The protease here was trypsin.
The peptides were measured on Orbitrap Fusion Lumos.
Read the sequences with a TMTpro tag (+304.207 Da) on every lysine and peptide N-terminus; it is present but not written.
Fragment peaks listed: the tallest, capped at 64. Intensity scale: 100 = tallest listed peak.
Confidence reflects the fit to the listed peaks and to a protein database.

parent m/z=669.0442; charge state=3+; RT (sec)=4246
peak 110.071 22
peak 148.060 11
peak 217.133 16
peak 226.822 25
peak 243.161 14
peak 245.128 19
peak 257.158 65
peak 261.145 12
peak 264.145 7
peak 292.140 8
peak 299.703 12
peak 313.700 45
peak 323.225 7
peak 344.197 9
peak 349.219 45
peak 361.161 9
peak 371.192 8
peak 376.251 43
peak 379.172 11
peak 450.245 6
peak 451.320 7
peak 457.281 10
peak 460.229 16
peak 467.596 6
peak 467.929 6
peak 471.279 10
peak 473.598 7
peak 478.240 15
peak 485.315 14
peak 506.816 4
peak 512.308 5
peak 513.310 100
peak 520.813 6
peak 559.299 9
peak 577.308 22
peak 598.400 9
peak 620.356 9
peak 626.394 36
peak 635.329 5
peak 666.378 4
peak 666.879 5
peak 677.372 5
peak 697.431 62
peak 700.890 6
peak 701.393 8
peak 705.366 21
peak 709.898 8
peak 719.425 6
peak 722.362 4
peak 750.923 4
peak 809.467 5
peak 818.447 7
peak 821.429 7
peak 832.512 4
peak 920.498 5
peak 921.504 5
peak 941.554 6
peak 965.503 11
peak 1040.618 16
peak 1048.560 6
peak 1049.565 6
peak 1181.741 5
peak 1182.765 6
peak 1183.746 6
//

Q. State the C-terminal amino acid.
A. E, that is, glutamate.

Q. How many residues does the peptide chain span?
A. It has 16 residues.

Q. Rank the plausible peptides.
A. AHLAPFVPGHSVVQIE
Confidence in the match: 99%
Runners-up: n/a

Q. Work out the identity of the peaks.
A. 110.071 [imm. H] | 148.060 [y1] | 217.133 [internal PF-CO] | 245.128 [internal PF] | 257.158 [b2 2+] | 261.145 [y2] | 292.140 [internal PGH] | 313.700 [b3 2+] | 344.197 [internal PFV] | 349.219 [b4 2+] | 371.192 [y3-H2O] | 376.251 [b1] | 379.172 [internal PGHS] | 471.279 [b6 2+] | 478.240 [internal PGHSV] | 485.315 [a2] | 513.310 [b2] | 520.813 [b7 2+] | 577.308 [internal PGHSVV] | 598.400 [a3] | 626.394 [b3] | 635.329 [internal PFVPGH] | 666.378 [b10 2+] | 666.879 [b10 2+ isotope] | 697.431 [b4] | 700.890 [b11-H2O 2+] | 701.393 [b11-H2O 2+ isotope] | 709.898 [b11 2+] | 941.554 [b6] | 965.503 [y9] | 1040.618 [b7]

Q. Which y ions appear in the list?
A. y1, y2 and y9.

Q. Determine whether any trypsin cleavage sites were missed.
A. It has none.

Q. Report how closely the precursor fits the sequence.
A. Error -0.5 ppm vs. calculated m/z 669.0445.

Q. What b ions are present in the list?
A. b1, b2, b3, b4, b6, b7, b10 and b11.